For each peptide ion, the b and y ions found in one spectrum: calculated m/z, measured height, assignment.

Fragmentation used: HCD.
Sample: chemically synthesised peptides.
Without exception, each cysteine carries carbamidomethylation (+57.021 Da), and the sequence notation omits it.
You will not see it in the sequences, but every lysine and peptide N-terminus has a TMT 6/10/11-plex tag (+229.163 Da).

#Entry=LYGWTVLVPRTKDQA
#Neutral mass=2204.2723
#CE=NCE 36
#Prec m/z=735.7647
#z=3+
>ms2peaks
343.254|100% b1;506.318|33% b2;522.804|25% y7²⁺;563.339|17% b3;572.338|8% y8²⁺;628.880|8% y9²⁺;678.414|17% y10²⁺;728.938|17% y11²⁺;749.418|17% b4;791.446|8% y5
821.978|8% y12²⁺;850.466|67% b5;932.020|58% y14²⁺;949.534|33% b6;1044.600|25% y7;1062.619|25% b7;1161.687|8% b8

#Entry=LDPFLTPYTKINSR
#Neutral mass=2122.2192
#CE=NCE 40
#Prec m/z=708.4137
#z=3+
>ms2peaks
175.119|9% y1;262.151|3% y2;343.254|22% b1;376.194|4% y3;423.772|1% y5²⁺;458.281|100% b2;474.295|2% y6²⁺;489.278|4% y4;555.334|20% b3;604.353|22% y8²⁺
654.877|7% y9²⁺;702.402|41% b4;711.419|3% y10²⁺;784.954|3% y11²⁺;815.486|13% b5;817.982|1% b10²⁺;833.480|20% y12²⁺;846.536|4% y5;874.524|1% b11²⁺;890.993|2% y13²⁺
916.534|6% b6;931.545|2% b12²⁺;947.584|7% y6;975.061|2% b13²⁺;1110.647|5% y7;1207.700|42% y8;1308.747|10% y9;1421.831|6% y10;1568.900|2% y11;1665.953|1% y12

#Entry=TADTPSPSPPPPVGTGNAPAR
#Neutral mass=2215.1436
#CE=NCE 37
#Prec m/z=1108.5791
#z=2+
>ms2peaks
175.119|4% y1;331.218|14% b1;343.209|5% y3;402.255|11% b2;414.246|4% y4;517.282|100% b3;518.780|8% y11²⁺;567.307|6% y12²⁺;585.310|3% y6;615.833|11% y13²⁺
618.330|38% b4;686.358|2% y7;715.382|3% b5;743.379|6% y8;802.414|19% b6;842.448|2% y9;939.501|7% y10;986.499|19% b8;1036.553|14% y11;1083.552|2% b9
1133.606|16% y12;1230.659|26% y13;1317.691|3% y14;1414.744|11% y15;1598.828|11% y17;1699.876|5% y18

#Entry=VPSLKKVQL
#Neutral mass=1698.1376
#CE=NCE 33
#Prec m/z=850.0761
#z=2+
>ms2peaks
329.239|93% b1;513.323|1% b3;537.376|1% y5²⁺;593.918|1% y6²⁺;626.407|2% b4;670.965|11% b6²⁺;685.960|100% y8²⁺;716.487|4% y4;720.499|22% b7²⁺;784.529|23% b8²⁺
983.665|3% b5;1073.745|4% y5;1186.829|2% y6;1273.861|2% y7;1370.914|63% y8

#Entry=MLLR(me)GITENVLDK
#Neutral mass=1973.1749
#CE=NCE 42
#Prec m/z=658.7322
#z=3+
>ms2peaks
246.155|80% y2²⁺;361.211|15% b1;376.276|100% y1;379.251|6% b4²⁺;407.762|5% b5²⁺;464.304|2% b6²⁺;474.295|31% b2;491.303|52% y2;514.828|4% b7²⁺;579.349|20% b8²⁺
587.379|26% b3;604.387|54% y3;636.371|46% b9²⁺;685.905|14% b10²⁺;703.455|11% y4;742.447|6% b11²⁺;799.961|11% b12²⁺;807.493|3% y12²⁺;817.498|8% y5;946.541|4% y6
1028.649|1% b7;1047.588|4% y7;1157.691|3% b8;1217.694|4% y9;1271.734|7% b9;1370.803|3% b10;1483.887|2% b11;1598.914|3% b12

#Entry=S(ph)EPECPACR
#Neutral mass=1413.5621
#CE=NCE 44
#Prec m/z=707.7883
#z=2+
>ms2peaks
175.119|100% y1;335.150|14% y2;397.169|21% b1;406.187|6% y3;503.239|50% y4;526.211|11% b2;663.270|57% y5;752.307|7% b4;792.313|6% y6;889.365|86% y7
1018.408|12% y8

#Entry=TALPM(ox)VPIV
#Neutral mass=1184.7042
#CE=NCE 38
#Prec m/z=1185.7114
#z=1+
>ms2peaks
231.170|2% y2;328.223|13% y3;331.218|25% b1;402.255|97% b2;427.292|2% y4;515.339|100% b3;612.392|12% b4;671.380|1% y6;759.427|15% b5;858.496|3% b6

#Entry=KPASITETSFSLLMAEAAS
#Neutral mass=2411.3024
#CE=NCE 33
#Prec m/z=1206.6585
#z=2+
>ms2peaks
587.428|29% b1;687.406|31% b9²⁺;760.940|26% b10²⁺;804.456|100% b11²⁺;860.998|48% b12²⁺;917.540|47% b13²⁺;955.634|7% b5;983.060|10% b14²⁺;1018.579|6% b15²⁺;1056.682|2% b6
1083.100|8% b16²⁺;1185.724|3% b7;1286.772|7% b8;1373.804|2% b9;1607.905|2% b11